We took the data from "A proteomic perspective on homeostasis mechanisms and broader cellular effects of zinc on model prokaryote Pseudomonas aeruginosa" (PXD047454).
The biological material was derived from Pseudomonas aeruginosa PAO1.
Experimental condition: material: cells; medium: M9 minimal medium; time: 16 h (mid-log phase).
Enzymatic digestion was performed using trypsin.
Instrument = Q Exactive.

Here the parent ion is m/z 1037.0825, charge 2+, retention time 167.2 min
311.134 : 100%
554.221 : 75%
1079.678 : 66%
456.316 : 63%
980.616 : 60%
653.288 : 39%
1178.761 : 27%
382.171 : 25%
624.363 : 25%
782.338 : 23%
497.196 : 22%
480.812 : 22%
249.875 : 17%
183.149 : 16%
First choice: (pyro)-QAQADGVELVVGPLEKPLVK
Certainty: 99%
Modifications: cyclisation to pyroglutamate on the N-terminus | Calculated mass: 2072.1518 Da | Precursor mass error: -0.6 ppm | Share of listed intensity explained: 86% | Bonds covered: 10 of 19 | Taxon: Pseudomonas aeruginosa | Order not shown by the fragments: Q1-Q3, G12-K16, P17-K20
Ion assignments:
- 311.134: b3
- 554.221: b6
- 1079.678: y10
- 456.316: y4
- 980.616: y9
- 653.288: b7
- 1178.761: y11
- 382.171: b4
- 782.338: b8
- 497.196: b5